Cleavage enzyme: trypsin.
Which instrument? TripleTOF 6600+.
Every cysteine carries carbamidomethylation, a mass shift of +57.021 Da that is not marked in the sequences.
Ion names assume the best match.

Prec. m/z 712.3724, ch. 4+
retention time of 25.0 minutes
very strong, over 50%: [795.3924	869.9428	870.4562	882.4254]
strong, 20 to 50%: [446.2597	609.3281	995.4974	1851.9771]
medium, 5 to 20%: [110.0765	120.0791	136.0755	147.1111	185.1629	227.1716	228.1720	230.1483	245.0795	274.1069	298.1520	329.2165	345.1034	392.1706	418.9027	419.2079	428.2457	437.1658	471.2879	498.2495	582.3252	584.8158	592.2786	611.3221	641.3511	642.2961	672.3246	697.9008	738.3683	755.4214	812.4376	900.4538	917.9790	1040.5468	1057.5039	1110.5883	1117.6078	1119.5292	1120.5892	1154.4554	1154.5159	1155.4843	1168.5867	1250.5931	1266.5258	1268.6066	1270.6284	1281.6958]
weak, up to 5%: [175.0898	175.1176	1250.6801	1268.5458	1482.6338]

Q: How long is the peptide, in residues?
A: 25 residues in total.

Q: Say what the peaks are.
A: 147.11 y1 +K, 446.26 y4 +PTT, 609.33 y5 +Y, 738.37 y6 +E, 795.39 y7 +G, 882.43 y8 +S, 995.50 y9 +L, 498.25 y9 2+, 228.17 b2 +KV, 471.29 b4 +DK, 1040.55 b9, 584.82 b10 2+ +Q, 1281.70 b11 +L, 641.35 b11 2+, 697.90 b12 2+ +I, 812.44 b14 2+ +ND, 869.94 b15 2+ +D, 1851.98 b16 +L, 230.15 y2-H2O, 428.25 y4-H2O, 917.98 b16-NH3 2+, 1110.59 b20-H2O 2+, 345.10 internal NDD, 437.17 internal SGEY, 136.08 imm. Y

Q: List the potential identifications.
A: KVDKPITEEQLINDDLLSGEYPTTK
Chance of being right: 99%

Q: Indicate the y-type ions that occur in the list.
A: y1, y4, y5, y6, y7, y8 and y9.

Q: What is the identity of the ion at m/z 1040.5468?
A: The m/z 1040.5468 peak is b9, meaning the first 9 residues (KVDKPITEE), charge 1+.